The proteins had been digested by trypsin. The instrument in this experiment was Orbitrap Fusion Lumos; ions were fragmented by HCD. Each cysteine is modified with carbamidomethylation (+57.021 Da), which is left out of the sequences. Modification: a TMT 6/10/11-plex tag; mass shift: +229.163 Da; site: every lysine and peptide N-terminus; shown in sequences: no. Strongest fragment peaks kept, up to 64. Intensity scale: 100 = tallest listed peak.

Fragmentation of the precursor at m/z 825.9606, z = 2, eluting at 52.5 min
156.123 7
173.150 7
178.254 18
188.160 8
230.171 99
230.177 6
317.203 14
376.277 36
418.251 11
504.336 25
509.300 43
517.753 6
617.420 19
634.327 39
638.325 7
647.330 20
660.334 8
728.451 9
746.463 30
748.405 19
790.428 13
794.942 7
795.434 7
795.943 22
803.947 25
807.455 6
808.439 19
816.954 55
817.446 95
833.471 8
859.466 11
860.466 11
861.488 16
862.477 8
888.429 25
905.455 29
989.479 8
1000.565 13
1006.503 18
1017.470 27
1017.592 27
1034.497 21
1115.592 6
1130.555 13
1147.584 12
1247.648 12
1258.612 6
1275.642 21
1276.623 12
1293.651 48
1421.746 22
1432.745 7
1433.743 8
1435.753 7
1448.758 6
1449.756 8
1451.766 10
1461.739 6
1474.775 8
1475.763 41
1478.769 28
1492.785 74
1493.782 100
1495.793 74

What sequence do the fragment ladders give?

The precursor's neutral mass is 1649.907 Da, given m/z 825.9606 and charge 2+.

The y ladder begins at 19.018 (water plus a proton) and is read from the C-terminus:
y1 376.277: +357.259 = K(+229.16)
y2 504.336: +128.059 = Q
y3 617.420: +113.084 = L/I
y4 746.463: +129.043 = E
y5 861.488: +115.025 = D
y6 1017.592: +156.104 = R
Step from the final y ion to the whole peptide (MH+): 633.32 = a gap (residues unknown)

b-ion ladder, read starting at the N-terminus, from a single proton (1.007):
b1 317.203: +316.196 = S with the terminal +229.16
b2 418.251: +101.048 = T
b4 634.327: +216.076 = a gap (could be D + T, or E + S, in either order)
b5 790.428: +156.101 = R
b6 905.455: +115.027 = D
b7 1034.497: +129.042 = E
b8 1147.584: +113.087 = L/I
b9 1275.642: +128.058 = Q
Interval from the last b ion to the full peptide (MH+ less H2O): 357.26 = K(+229.16)

Putting the steps together: ST[216.076 Da]RDELQK. This is not a full sequence. Mass does not tell L from I, so L stands for either.

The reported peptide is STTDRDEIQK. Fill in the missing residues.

- TD: calculated 216.075, observed 216.076
The peptide's calculated mass is 1649.899 Da.

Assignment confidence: very strong
Labelled peaks:
230.171	intact tag
317.203	b1
376.277	y1
418.251	b2
504.336	y2
509.300	y6^2
517.753	b7^2
617.420	y3
634.327	b4
638.325	b9^2
728.451	y4-H2O
746.463	y4
790.428	b5
816.954	prec-H2O^2
817.446	prec-NH3^2
861.488	y5
888.429	b6-NH3
905.455	b6
1000.565	y6-NH3
1006.503	a7
1017.470	b7-NH3
1017.592	y6
1034.497	b7
1115.592	y7-NH3
1130.555	b8-NH3
1147.584	b8
1247.648	a9
1258.612	b9-NH3
1275.642	b9